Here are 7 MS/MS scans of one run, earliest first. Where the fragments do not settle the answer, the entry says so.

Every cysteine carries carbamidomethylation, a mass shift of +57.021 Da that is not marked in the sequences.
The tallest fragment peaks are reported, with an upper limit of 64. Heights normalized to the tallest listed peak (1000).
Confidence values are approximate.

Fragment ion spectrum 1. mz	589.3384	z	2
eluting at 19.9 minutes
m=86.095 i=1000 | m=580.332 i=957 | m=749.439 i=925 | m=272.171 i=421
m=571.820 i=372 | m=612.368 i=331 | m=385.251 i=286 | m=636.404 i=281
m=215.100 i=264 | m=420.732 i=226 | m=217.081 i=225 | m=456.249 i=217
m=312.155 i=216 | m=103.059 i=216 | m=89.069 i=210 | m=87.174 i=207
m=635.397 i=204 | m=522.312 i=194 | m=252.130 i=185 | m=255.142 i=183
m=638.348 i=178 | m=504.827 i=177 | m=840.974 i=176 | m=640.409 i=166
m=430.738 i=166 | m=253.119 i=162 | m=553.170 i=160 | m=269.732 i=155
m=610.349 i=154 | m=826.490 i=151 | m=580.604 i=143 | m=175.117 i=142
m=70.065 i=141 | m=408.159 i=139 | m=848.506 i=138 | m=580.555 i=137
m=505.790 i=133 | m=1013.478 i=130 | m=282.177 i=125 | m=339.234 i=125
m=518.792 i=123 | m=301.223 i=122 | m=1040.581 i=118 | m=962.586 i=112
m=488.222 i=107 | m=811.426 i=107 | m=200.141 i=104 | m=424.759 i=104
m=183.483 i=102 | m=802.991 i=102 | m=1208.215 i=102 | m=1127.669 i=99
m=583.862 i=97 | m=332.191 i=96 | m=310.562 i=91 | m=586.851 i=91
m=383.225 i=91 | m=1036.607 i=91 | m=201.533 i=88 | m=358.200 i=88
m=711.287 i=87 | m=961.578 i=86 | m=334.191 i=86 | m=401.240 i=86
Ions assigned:
175.117  y1 +R
272.171  y2 +P
385.251  y3 +L
522.312  y4 +H
635.397  y5 +L
749.439  y6 +N
848.506  y7 +V
424.759  y7 2+
961.578  y8 +L
217.081  b2 +ES
255.142  y2-NH3
312.155  b3-H2O
638.348  b6-H2O
580.332  prec-H2O 2+
70.065  imm(P)
86.095  imm(L/I)
Candidate sequences: {"ESLVNLHLPR": "99%"}
Modifications: none | Precursor error: +0.6 ppm | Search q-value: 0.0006

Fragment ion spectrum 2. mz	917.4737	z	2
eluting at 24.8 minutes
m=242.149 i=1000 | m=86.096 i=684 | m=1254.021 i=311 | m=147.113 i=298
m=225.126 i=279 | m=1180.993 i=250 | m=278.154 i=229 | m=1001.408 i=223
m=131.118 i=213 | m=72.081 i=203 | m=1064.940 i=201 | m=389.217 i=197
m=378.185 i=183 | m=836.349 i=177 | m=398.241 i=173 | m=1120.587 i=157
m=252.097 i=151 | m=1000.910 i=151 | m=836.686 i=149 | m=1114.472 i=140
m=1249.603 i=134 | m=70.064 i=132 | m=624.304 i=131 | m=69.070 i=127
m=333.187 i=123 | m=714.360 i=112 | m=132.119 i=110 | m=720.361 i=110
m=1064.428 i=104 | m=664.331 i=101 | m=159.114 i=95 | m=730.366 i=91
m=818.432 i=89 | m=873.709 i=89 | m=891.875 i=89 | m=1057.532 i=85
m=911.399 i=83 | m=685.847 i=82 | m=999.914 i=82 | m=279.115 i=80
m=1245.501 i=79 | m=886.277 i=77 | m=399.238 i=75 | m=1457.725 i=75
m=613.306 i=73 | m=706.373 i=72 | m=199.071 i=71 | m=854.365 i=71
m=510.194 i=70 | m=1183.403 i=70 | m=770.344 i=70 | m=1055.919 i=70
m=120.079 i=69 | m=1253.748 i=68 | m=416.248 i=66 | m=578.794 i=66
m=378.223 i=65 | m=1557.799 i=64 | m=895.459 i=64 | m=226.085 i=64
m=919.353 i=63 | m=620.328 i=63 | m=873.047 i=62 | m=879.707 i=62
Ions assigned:
147.113  y1 +K
278.154  y2 +M
664.331  y6
1120.587  y10
714.360  b6
1057.532  b9 +IET
685.847  b12 2+ +IEA
1457.725  b13 +S
720.361  b13-H2O 2+
70.064  imm(P)
72.081  imm(V)
86.096  imm(L/I)
Candidate sequences: {"TIRPMDIETIEASVMK": "90%"}
Modifications: none | Precursor error: -2.6 ppm | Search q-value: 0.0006

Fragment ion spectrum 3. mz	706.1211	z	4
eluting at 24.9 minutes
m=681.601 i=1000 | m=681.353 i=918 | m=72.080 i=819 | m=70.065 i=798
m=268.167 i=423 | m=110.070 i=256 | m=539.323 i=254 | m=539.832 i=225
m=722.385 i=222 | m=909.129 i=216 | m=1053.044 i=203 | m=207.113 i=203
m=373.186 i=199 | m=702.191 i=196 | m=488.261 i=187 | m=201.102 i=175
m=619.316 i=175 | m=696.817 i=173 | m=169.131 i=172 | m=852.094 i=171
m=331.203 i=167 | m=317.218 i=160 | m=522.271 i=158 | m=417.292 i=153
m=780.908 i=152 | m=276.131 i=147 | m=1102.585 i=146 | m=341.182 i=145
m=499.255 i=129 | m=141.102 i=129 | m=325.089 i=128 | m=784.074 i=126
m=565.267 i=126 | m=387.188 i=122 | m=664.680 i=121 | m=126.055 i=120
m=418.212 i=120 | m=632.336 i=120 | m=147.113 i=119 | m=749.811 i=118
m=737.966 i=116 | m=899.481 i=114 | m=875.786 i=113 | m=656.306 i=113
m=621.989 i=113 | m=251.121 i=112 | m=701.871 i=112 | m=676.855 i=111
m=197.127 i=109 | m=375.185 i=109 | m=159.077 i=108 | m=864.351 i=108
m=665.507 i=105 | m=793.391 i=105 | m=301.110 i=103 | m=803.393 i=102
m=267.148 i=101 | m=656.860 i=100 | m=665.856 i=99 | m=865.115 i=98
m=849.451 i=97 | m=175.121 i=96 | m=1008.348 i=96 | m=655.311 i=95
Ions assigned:
147.113  y1 +K
317.218  y3 +LG
539.323  y10 2+
780.908  y15 2+
849.451  y16 2+ +H
784.074  y22 3+
852.094  y24 3+ +GF
875.786  y25 3+ +A
681.353  y26 4+ +P
197.127  b2 +VP
268.167  b3 +A
619.316  b6 +GFF
169.131  a2
701.871  prec-NH3 4+
276.131  int(AGF)
373.186  int(PAGF)
70.065  imm(P)
72.080  imm(V)
110.070  imm(H)
681.601  y26 4+ iso1
Candidate sequences: {"VPAGFFVGSYVHGAMHSPSLHNLVLGK": "90%"}
Modifications: none | Precursor error: +0.7 ppm | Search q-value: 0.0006

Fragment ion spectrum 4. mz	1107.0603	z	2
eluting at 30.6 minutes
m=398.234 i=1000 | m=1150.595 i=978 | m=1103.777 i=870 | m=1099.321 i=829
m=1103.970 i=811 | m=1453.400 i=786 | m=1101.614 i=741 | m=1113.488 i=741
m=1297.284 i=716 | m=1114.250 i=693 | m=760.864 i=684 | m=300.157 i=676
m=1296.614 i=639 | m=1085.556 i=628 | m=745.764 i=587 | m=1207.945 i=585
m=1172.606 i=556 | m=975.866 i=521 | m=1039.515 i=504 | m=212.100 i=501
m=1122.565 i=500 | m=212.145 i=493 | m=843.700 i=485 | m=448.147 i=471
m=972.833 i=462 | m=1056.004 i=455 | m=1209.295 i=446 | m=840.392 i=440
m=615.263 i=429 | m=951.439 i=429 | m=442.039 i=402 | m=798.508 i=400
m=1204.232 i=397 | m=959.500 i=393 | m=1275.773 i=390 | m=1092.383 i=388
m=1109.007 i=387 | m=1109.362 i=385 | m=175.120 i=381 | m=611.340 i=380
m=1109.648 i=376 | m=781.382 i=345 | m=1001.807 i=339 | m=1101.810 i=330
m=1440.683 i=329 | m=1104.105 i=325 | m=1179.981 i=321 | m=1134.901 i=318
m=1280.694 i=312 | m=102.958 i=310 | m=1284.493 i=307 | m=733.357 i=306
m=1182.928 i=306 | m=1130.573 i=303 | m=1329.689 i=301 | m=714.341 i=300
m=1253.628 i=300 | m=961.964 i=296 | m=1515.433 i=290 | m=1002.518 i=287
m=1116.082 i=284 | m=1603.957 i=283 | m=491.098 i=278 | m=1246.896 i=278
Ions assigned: none made
Candidate sequences: no confident match

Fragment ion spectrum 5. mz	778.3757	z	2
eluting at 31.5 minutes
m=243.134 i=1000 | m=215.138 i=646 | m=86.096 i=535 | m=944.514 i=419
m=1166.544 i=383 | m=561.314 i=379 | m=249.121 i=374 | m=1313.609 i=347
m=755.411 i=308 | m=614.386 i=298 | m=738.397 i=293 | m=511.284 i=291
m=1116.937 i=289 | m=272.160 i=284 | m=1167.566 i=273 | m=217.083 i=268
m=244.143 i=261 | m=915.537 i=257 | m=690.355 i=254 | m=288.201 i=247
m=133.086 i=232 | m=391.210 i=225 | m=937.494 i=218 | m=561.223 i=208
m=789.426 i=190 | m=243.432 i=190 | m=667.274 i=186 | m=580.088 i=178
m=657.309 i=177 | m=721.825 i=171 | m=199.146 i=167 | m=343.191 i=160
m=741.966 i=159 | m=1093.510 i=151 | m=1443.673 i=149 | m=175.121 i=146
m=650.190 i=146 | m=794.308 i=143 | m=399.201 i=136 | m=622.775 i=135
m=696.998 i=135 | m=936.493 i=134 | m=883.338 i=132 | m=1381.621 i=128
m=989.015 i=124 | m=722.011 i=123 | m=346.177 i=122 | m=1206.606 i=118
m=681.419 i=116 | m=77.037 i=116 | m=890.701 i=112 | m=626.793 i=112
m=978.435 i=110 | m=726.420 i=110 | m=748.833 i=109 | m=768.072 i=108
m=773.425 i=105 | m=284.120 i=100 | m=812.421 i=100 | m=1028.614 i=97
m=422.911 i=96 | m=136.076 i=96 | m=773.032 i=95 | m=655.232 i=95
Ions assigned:
175.121  y1 +R
288.201  y2 +L
561.314  y4 +CL
690.355  y5 +E
789.426  y6 +V
936.493  y7 +F
1166.544  y9 +DD
1313.609  y10 +F
657.309  y10 2+
721.825  y11 2+ +E
243.134  b2 +IE
1381.621  b11
215.138  a2
86.096  imm(L/I)
Candidate sequences: {"IEFDDFVECLLR": "99%"}
Modifications: only the fixed ones | Precursor error: -1.3 ppm | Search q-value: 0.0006

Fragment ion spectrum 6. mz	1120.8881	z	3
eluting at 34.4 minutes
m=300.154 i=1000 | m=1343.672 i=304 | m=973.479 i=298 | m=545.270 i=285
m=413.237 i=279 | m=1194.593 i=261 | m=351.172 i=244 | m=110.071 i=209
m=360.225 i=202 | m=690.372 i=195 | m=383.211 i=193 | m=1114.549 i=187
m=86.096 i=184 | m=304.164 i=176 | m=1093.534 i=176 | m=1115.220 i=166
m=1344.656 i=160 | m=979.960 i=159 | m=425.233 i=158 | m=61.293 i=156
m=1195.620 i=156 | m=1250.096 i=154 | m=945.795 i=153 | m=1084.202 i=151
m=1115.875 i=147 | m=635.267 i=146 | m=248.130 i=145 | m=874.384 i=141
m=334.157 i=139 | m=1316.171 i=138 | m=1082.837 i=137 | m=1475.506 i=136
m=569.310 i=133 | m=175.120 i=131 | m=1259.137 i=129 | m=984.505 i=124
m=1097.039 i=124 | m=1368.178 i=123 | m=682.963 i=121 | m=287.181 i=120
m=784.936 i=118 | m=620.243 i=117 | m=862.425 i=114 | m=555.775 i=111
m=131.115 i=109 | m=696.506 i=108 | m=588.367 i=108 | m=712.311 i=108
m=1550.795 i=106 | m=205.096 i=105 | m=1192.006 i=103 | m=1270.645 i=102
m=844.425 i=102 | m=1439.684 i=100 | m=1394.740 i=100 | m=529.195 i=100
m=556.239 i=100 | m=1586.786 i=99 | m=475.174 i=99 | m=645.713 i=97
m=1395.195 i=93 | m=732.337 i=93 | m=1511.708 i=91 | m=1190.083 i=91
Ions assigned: none made
Candidate sequences: no confident match

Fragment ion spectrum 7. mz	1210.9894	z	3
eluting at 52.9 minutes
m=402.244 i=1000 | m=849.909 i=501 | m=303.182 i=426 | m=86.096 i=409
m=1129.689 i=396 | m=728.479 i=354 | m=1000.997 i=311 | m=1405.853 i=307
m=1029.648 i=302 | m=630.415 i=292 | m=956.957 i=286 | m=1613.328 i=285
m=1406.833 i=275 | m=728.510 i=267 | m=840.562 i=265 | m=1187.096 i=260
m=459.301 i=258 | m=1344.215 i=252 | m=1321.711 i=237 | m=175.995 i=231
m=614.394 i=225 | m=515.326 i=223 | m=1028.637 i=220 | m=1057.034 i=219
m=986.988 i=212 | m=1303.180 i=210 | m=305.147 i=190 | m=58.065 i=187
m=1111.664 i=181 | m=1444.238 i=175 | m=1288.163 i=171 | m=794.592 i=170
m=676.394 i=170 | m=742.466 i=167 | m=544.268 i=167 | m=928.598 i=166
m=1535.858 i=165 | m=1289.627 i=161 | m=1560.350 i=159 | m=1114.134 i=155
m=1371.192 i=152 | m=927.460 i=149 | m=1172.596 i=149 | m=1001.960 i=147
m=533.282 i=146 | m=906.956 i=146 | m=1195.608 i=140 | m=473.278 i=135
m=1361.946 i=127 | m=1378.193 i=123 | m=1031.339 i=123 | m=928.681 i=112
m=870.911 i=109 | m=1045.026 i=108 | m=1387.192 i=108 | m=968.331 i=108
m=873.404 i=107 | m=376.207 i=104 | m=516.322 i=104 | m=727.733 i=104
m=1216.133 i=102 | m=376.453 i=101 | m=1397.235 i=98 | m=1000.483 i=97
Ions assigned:
303.182  y2 +QR
402.244  y3 +V
515.326  y4 +L
614.394  y5 +V
840.562  y7 +II
1028.637  y9 +TS
1129.689  y10 +T
1405.853  y12 +YL
1535.858  y26 2+
1000.483  b16 2+
1057.034  b17 2+ +I
1111.664  y10-H2O
1387.192  b23-H2O 2+
1444.238  b24-NH3 2+
86.096  imm(L/I)
Candidate sequences: {"FINWPWSDFFRTFIAAILYLTTSIIVLVQR": "90%"}
Modifications: none | Precursor error: -9.3 ppm | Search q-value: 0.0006

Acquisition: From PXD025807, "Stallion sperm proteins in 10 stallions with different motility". Sample: Equus caballus. Conditions of this sample: material: spermatozoa; method: reversed-phase UHPLC, positive ESI, Q-TOF, auto MS/MS, label-free. Proteins were proteolysed with trypsin. The technique used to fragment the peptides was CID.